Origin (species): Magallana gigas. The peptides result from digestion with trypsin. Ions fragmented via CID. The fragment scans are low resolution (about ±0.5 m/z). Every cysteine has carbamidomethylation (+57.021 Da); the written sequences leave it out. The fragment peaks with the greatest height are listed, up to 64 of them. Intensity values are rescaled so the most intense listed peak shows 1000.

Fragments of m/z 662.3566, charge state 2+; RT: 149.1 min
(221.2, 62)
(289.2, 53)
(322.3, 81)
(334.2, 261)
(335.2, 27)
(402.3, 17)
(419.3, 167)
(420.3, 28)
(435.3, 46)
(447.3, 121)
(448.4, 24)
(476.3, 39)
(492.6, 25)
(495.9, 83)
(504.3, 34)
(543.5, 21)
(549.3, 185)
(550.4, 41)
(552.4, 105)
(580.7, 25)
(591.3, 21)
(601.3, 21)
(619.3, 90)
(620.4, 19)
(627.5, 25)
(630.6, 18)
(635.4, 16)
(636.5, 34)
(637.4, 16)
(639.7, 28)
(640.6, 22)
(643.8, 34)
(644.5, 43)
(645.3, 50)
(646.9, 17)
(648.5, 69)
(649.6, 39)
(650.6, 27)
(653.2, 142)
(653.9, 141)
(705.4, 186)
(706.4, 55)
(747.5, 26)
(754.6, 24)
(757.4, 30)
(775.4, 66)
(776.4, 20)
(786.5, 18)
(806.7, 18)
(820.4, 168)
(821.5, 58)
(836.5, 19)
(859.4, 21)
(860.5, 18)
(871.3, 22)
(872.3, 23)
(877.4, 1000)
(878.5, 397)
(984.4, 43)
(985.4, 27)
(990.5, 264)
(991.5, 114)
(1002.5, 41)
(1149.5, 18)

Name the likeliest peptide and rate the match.
YGLIGDGVNLFR, probability 99%

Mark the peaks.
y2+ (322.3), y3+ (435.3), y4+ (549.3), y5+ (648.5), y6+ (705.4), y7+ (820.4), y8+ (877.4), y9+ (990.5), y9++ (495.9), y10++ (552.4), b2+ (221.2), b3+ (334.2), b4+ (447.3), b5+ (504.3), b6+ (619.3), b8+ (775.4), b10+ (1002.5), y8-H2O+ (859.4), b6-H2O+ (601.3), b8-H2O+ (757.4), b10-H2O+ (984.4), a4+ (419.3), a5+ (476.3), a8+ (747.5), parent-H2O++ (653.2), b4+ iso1 (448.4), y4+ iso1 (550.4), b6+ iso1 (620.4), y6+ iso1 (706.4), b8+ iso1 (776.4), y7+ iso1 (821.5), y8+ iso1 (878.5), b10-H2O+ iso1 (985.4), y9+ iso1 (991.5)